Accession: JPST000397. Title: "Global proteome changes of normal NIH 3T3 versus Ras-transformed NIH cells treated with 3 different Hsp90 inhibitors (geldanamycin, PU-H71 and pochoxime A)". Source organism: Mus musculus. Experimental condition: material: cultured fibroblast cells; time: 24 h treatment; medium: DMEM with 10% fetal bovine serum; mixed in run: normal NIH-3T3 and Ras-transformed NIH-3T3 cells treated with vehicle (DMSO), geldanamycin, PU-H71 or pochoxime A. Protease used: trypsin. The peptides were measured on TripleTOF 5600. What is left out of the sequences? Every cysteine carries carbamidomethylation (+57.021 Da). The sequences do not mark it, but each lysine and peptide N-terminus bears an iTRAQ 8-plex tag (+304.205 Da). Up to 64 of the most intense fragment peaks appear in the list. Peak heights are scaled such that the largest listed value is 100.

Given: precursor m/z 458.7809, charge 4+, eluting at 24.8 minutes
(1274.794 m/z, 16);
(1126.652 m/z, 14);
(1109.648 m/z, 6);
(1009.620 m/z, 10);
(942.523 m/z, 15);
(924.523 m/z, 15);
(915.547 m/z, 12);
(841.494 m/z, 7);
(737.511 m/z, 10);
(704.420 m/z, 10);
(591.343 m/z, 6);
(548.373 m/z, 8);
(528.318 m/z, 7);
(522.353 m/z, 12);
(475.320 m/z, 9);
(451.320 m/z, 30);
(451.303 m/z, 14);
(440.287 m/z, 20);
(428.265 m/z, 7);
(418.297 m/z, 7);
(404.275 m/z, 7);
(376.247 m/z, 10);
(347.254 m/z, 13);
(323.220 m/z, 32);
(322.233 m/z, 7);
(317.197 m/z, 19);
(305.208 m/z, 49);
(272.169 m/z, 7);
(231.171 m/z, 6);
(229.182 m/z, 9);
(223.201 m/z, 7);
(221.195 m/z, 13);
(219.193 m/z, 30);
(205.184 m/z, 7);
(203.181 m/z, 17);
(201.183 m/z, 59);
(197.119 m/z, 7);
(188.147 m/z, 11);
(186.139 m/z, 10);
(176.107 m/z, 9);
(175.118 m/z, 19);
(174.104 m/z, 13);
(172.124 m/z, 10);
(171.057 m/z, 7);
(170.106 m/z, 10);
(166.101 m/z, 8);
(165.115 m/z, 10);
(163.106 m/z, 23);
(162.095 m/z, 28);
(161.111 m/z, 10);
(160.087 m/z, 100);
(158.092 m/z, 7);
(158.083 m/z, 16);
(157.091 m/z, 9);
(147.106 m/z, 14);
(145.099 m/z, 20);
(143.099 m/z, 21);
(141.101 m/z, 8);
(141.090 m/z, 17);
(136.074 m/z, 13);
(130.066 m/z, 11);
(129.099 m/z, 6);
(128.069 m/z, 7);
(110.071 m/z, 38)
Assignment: AVAGTHTLALAAK
Posterior probability: 0.99
Precursor mass error: -10.7 ppm; Share of listed intensity explained: 17%; Backbone bonds with an ion: 9 of 12; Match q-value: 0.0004; Protein's organism: Mus musculus
Identified fragments:
(1274.794 m/z, 16) ?;
(1126.652 m/z, 14) b9;
(1109.648 m/z, 6) ?;
(1009.620 m/z, 10) ?;
(942.523 m/z, 15) b7;
(924.523 m/z, 15) b7-H2O;
(915.547 m/z, 12) ?;
(841.494 m/z, 7) b6;
(737.511 m/z, 10) ?;
(704.420 m/z, 10) b5;
(591.343 m/z, 6) ?;
(548.373 m/z, 8) ?;
(528.318 m/z, 7) b8^2;
(522.353 m/z, 12) y2;
(475.320 m/z, 9) b2;
(451.320 m/z, 30) y1;
(451.303 m/z, 14) ?;
(440.287 m/z, 20) ?;
(428.265 m/z, 7) ?;
(418.297 m/z, 7) ?;
(404.275 m/z, 7) ?;
(376.247 m/z, 10) b1;
(347.254 m/z, 13) ?;
(323.220 m/z, 32) ?;
(322.233 m/z, 7) ?;
(317.197 m/z, 19) ?;
(305.208 m/z, 49) ?;
(272.169 m/z, 7) ?;
(231.171 m/z, 6) ?;
(229.182 m/z, 9) ?;
(223.201 m/z, 7) ?;
(221.195 m/z, 13) ?;
(219.193 m/z, 30) ?;
(205.184 m/z, 7) ?;
(203.181 m/z, 17) ?;
(201.183 m/z, 59) ?;
(197.119 m/z, 7) ?;
(188.147 m/z, 11) ?;
(186.139 m/z, 10) ?;
(176.107 m/z, 9) ?;
(175.118 m/z, 19) ?;
(174.104 m/z, 13) ?;
(172.124 m/z, 10) ?;
(171.057 m/z, 7) ?;
(170.106 m/z, 10) ?;
(166.101 m/z, 8) ?;
(165.115 m/z, 10) ?;
(163.106 m/z, 23) ?;
(162.095 m/z, 28) ?;
(161.111 m/z, 10) ?;
(160.087 m/z, 100) ?;
(158.092 m/z, 7) ?;
(158.083 m/z, 16) ?;
(157.091 m/z, 9) ?;
(147.106 m/z, 14) ?;
(145.099 m/z, 20) ?;
(143.099 m/z, 21) ?;
(141.101 m/z, 8) ?;
(141.090 m/z, 17) ?;
(136.074 m/z, 13) ?;
(130.066 m/z, 11) ?;
(129.099 m/z, 6) ?;
(128.069 m/z, 7) ?;
(110.071 m/z, 38) H immonium